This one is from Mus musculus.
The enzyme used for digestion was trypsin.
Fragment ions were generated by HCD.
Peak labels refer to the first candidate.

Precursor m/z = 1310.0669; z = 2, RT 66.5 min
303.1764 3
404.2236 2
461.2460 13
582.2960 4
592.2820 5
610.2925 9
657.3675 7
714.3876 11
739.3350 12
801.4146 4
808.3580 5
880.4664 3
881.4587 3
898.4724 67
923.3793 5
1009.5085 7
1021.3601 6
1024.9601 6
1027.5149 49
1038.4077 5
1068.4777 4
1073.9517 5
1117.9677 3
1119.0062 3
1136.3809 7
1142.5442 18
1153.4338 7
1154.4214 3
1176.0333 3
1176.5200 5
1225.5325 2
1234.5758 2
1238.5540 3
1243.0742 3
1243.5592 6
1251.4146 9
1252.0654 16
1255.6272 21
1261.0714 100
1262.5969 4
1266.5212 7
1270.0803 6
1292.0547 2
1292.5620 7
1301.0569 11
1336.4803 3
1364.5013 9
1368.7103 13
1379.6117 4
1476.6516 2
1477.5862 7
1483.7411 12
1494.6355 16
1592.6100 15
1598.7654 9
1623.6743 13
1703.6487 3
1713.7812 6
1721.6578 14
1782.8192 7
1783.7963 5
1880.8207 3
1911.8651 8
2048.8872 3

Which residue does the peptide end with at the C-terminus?
Arginine, written R.

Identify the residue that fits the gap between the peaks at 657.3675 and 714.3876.
The interval measures 57.0201 and matches glycine (G), residue mass 57.0215.

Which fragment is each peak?
303.1764 (y2+); 404.2236 (y3+); 461.2460 (y4+); 582.2960 (a6+); 592.2820 (b6-H2O+); 610.2925 (b6+); 657.3675 (y6+); 714.3876 (y7+); 739.3350 (b7+); 801.4146 (y8+); 808.3580 (b8-H3PO4+); 880.4664 (y9-H2O+); 898.4724 (y9+); 923.3793 (b9-H3PO4+); 1009.5085 (y10-H2O+); 1021.3601 (b9+); 1024.9601 (y19-H3PO4++); 1027.5149 (y10+); 1038.4077 (b10-H3PO4+); 1068.4777 (y20-H3PO4++); 1073.9517 (y19++); 1119.0062 (y21-H3PO4++); 1136.3809 (b10+); 1142.5442 (y11+); 1153.4338 (b11-H3PO4+); 1176.0333 (y22-H3PO4++); 1251.4146 (b11+); 1255.6272 (y12+); 1261.0714 (parent-H3PO4++); 1266.5212 (b12-H3PO4+); 1301.0569 (parent-H2O++); 1364.5013 (b12+); 1368.7103 (y13+); 1379.6117 (b13-H3PO4+); 1477.5862 (b13+); 1483.7411 (y14+); 1494.6355 (b14-H3PO4+); 1592.6100 (b14+); 1598.7654 (y15+); 1623.6743 (b15-H3PO4+); 1703.6487 (b15-H2O+); 1713.7812 (y16+); 1721.6578 (b15+); 1782.8192 (y17-H3PO4+); 1911.8651 (y18-H3PO4+)

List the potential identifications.
#1 GLNTSHES[Phospho]DDDILDEPSGPVGTQR, probability 0.99